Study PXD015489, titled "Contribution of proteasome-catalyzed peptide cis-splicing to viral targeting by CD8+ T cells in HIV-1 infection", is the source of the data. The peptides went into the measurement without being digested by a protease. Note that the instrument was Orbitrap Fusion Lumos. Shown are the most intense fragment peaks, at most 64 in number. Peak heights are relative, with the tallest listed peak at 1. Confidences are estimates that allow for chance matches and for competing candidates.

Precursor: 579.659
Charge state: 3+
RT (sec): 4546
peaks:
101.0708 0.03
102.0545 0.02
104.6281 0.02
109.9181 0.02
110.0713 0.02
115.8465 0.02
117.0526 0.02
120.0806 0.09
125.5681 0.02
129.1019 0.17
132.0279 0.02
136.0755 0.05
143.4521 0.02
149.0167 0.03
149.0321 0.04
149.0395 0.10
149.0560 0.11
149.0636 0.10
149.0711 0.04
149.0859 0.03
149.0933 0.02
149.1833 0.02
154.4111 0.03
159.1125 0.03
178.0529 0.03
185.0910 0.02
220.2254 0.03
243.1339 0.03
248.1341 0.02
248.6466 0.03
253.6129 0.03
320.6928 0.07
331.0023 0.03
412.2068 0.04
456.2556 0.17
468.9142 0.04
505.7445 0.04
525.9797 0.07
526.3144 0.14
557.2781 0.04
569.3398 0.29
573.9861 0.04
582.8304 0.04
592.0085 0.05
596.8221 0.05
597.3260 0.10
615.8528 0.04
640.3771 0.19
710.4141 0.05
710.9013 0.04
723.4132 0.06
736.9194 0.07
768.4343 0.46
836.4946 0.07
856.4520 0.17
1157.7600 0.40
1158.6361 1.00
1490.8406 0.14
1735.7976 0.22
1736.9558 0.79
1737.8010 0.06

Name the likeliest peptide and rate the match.
REAVIAQISSHVKAID (firm)

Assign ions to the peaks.
  101.0708 imm(Q)
  102.0545 imm(E)
  110.0713 imm(H)
  320.6928 b6++
  456.2556 b4+
  569.3398 b5+
  573.9861 precursor-NH3+++
  596.8221 b11++
  640.3771 b6+
  736.9194 b14-H2O++
  768.4343 b7+
  856.4520 y8+
  1490.8406 b14+
  1736.9558 precursor+